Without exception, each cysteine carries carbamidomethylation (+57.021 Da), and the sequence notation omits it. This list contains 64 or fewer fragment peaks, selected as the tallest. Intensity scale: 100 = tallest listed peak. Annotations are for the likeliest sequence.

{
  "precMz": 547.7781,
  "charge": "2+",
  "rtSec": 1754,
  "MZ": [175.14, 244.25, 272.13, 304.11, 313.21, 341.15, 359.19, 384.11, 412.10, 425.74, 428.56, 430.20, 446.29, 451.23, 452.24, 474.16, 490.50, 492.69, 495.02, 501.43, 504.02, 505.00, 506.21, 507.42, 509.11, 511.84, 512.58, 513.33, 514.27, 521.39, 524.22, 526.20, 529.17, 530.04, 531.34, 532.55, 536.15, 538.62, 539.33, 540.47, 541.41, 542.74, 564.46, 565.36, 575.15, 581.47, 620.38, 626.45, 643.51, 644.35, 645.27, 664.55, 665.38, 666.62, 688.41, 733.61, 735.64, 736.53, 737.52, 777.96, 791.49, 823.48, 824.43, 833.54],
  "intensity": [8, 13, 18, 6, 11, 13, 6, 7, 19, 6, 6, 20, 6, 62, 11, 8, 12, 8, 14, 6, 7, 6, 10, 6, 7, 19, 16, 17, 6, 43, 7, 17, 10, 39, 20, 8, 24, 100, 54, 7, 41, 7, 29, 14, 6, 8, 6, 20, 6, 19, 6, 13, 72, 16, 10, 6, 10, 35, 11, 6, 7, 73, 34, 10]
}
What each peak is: 175.14 y1 | 304.11 y2 | 430.20 b4 | 451.23 y3 | 452.24 y3 iso1 | 513.33 b5-H2O | 531.34 b5 | 538.62 precursor-H2O 2+ | 564.46 y4 | 565.36 y4 iso1 | 644.35 b6 | 645.27 b6 iso1 | 665.38 y5 | 791.49 b7
Call: ADDKTIFER
Match probability: 0.99
Next best: none close
Precursor mass error: +1.1 ppm
Matched intensity: 34%
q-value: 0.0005
Protein match: Uncharacterized protein (ELLFYP34_01049, A0A6N3HA81)
Residues: 9-17
Species: Eubacterium limosum
Precursor neutral mass: 1093.542 Da

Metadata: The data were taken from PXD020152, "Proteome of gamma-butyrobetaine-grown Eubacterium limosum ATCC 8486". The sample material stems from Eubacterium limosum. The sample: strain: ATCC 8486; genome: CP019962.1; material: cells; treatment: gamma-butyrobetaine as growth substrate; dose: 50 mM; medium: defined anaerobic low salt medium. Digestion was done with trypsin. The mass spectrometer used for acquisition was Orbitrap Fusion. Fragment m/z values are accurate only to about 0.5.